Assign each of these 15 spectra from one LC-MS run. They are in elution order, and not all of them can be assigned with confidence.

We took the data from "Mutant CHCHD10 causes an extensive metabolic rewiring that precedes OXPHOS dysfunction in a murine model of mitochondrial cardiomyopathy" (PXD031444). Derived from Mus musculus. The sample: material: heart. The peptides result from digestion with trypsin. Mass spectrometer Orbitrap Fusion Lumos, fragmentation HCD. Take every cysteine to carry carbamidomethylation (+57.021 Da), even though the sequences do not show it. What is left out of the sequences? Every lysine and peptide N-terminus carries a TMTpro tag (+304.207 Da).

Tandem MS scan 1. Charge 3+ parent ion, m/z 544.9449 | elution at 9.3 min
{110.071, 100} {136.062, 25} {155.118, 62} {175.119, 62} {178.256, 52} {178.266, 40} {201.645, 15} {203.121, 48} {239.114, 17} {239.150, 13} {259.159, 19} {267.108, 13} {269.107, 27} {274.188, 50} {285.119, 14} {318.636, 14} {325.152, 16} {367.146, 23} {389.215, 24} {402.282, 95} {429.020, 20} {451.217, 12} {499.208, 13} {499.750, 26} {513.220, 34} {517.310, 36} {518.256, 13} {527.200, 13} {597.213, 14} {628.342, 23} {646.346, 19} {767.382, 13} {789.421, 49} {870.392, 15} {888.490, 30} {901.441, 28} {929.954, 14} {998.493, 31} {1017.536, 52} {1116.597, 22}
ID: unknown

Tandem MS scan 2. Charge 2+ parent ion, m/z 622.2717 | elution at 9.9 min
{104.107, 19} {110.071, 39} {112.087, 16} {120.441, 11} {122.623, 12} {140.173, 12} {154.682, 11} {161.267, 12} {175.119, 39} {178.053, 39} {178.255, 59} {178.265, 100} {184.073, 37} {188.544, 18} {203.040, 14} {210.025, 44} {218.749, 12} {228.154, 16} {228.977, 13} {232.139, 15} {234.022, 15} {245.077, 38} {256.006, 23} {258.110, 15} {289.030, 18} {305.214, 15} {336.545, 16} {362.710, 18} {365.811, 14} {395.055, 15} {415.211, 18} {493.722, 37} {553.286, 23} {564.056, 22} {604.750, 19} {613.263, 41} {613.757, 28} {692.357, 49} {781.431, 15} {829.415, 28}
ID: no confident match

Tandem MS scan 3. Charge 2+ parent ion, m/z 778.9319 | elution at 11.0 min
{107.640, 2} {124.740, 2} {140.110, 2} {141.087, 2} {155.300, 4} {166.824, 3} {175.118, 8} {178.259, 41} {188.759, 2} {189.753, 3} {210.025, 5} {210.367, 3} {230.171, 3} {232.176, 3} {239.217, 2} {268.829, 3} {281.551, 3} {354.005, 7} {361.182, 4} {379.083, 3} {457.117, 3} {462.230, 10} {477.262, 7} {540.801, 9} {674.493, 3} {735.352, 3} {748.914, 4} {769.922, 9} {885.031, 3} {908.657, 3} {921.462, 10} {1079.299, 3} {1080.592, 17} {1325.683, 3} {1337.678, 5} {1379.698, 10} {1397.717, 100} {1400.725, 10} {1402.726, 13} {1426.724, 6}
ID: GDKGETGER, 0.65; else another sequence or form, 0.35
Fragment assignments: 1080.592 is y7 | 462.230 is y4 | 540.801 is y7^2+ | 769.922 is prec-18^2+ | 175.118 is y1 | 477.262 is b2 | 361.182 is y3

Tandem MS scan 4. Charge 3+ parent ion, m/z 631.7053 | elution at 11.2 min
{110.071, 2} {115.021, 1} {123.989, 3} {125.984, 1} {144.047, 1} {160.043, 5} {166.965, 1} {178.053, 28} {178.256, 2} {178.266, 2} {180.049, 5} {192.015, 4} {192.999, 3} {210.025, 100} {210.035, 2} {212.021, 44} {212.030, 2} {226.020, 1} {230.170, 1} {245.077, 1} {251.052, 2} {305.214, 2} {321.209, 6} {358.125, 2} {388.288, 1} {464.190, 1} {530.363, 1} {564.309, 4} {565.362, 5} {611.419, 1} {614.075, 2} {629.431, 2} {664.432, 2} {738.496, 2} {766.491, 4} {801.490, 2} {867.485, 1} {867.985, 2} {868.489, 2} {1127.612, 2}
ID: not identified

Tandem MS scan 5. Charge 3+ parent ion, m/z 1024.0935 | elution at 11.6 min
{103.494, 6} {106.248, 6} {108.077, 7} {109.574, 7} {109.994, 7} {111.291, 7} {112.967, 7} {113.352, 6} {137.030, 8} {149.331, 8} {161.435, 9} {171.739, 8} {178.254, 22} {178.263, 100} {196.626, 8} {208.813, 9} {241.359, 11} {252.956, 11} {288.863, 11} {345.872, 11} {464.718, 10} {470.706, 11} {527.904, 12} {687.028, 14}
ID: no reliable match

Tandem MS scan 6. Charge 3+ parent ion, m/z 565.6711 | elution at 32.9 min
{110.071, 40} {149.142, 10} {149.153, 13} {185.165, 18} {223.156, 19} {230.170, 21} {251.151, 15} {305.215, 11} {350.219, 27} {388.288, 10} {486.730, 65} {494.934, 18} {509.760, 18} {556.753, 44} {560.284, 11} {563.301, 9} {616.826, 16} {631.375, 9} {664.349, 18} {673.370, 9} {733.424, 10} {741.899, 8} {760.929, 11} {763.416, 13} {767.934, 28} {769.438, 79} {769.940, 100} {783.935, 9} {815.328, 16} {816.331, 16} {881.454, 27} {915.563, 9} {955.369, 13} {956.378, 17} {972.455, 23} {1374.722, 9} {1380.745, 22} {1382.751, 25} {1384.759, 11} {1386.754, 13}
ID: EETVPLRKD, 0.70; else another sequence or form, 0.30
Fragment assignments: 664.349 is b3 | 763.416 is b4 | 305.215 is intact tag | 563.301 is b2 | 915.563 is y5-17 | 631.375 is y8^2+

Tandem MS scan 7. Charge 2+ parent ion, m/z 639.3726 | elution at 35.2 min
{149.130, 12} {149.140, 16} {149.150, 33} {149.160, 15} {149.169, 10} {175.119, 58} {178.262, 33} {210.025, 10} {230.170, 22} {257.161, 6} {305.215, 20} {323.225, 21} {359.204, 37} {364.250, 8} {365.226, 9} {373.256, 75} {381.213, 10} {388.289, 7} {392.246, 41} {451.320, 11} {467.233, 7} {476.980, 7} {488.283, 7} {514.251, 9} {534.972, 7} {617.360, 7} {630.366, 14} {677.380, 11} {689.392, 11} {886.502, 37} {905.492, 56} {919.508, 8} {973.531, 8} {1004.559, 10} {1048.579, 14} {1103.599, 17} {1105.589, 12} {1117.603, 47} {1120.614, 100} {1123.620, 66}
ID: SPSTIDVVR, 0.90
Fragment assignments: 373.256 is y3 | 175.119 is y1 | 905.492 is b6 | 392.246 is b1 | 886.502 is y8 | 305.215 is intact tag | 630.366 is prec-18^2+ | 677.380 is b4 | 1004.559 is b7 | 514.251 is internal PSTID | 364.250 is a1 | 488.283 is y4 | 257.161 is y2-17

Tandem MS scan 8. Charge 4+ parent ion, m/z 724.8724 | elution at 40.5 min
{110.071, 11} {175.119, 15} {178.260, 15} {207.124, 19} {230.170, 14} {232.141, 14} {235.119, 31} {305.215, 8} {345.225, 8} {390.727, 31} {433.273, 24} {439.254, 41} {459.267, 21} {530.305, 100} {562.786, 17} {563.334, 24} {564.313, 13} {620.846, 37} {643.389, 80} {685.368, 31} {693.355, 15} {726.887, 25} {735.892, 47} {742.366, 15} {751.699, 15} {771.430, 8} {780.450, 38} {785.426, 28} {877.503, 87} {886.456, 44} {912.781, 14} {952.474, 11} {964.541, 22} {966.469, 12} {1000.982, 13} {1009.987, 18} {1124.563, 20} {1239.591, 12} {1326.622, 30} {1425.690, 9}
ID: no peptide assigned
A peptide near this m/z would explain some peaks: QMEKDETVSDCSPHIANIGR/4 at m/z 724.62, with 175.119 is y1 | 232.141 is y2 | 345.225 is y3 | 459.267 is y4 | 530.305 is y5 | 564.313 is b2 | 643.389 is y6 | 693.355 is b3 | 780.450 is y7 | 877.503 is y8 | 1124.563 is y10 | 1239.591 is y11 | 1326.622 is y12 | 1425.690 is y13

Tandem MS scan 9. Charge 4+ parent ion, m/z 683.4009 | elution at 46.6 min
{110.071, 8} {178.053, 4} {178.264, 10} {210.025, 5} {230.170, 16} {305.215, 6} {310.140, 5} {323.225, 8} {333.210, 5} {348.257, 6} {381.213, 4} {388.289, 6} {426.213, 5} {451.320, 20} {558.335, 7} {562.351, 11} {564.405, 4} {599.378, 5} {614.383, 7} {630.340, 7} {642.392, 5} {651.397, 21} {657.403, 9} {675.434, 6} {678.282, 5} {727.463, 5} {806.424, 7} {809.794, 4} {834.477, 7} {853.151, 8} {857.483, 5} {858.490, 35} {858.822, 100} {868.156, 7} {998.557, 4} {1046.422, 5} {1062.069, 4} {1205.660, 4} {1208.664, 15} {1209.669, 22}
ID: no reliable match

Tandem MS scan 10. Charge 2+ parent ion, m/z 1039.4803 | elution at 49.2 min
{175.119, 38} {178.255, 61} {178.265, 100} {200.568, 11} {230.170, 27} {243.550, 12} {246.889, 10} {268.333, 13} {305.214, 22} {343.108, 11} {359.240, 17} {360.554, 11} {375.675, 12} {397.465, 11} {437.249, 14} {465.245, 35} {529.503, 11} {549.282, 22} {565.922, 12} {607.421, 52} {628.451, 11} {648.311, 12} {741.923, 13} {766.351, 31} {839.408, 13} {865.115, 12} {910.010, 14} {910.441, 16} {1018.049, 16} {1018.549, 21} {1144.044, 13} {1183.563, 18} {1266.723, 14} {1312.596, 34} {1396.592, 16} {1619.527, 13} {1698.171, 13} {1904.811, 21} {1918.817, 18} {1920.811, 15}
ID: CWDECIASSQYQAR, 0.80; else another sequence or form, 0.20
Fragment assignments: 175.119 is y1 | 465.245 is b1 | 1312.596 is y11 | 766.351 is b3 | 305.214 is intact tag | 1183.563 is y10 | 910.441 is y8 | 437.249 is a1 | 839.408 is y7 | 648.311 is y5-17

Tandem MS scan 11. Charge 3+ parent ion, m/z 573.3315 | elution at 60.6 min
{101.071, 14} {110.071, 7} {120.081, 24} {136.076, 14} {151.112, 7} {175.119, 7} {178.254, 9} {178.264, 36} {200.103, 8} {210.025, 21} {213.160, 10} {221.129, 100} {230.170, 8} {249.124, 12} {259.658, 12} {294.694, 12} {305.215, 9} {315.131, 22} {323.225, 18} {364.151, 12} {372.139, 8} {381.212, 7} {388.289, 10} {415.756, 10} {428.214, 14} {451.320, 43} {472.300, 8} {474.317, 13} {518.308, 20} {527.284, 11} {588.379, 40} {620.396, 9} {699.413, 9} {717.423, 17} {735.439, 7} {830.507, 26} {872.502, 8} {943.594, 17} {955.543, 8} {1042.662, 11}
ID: M[Oxidation]HSVQRAHK, 0.35; else another sequence or form, 0.65
Fragment assignments: 451.320 is y1 | 588.379 is y2 | 943.594 is y5 | 101.071 is imm. Q | 294.694 is y2^2+ | 1042.662 is y6 | 305.215 is intact tag | 472.300 is y5^2+ | 110.071 is imm. H

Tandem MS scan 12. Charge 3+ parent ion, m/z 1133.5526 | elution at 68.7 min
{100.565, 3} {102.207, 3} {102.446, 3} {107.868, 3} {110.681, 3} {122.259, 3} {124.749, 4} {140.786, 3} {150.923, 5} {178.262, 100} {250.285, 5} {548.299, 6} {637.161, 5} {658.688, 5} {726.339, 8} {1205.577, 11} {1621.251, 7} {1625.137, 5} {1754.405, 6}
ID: none found

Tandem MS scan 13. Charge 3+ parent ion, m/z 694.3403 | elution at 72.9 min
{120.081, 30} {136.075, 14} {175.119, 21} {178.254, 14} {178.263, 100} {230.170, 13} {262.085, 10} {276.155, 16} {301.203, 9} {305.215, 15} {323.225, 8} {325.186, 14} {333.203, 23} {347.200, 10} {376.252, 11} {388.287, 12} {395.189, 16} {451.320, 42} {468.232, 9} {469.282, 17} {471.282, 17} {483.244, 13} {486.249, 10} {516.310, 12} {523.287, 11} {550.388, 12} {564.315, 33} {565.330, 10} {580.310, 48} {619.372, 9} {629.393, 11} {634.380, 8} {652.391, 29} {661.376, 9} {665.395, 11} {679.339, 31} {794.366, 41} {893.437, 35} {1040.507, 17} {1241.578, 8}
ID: none found

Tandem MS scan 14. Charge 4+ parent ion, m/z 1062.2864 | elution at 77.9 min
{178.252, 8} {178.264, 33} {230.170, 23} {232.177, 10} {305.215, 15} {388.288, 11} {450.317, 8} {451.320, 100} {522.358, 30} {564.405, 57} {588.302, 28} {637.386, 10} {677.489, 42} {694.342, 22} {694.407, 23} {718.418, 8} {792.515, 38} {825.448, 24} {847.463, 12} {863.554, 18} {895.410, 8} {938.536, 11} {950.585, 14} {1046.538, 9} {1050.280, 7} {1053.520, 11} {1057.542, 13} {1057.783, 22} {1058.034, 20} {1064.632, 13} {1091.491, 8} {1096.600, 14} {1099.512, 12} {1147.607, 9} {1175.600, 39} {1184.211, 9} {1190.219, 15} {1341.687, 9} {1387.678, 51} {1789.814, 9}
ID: not identified

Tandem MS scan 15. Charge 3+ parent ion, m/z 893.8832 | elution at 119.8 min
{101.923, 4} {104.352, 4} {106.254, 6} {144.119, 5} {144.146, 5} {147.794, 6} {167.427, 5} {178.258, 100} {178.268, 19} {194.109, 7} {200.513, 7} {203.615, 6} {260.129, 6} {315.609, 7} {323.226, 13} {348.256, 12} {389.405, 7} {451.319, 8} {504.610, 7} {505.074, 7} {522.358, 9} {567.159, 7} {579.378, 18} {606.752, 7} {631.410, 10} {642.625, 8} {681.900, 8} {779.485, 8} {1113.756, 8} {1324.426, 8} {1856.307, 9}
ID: NIVFSPLSISAALALVSLGAK, 0.75; else NIVFSPLSISAALAIVSLGAK, 0.15
Fragment assignments, taking the likeliest candidate: 579.378 is y3 | 631.410 is b3 | 522.358 is y2 | 451.319 is y1 | 779.485 is y5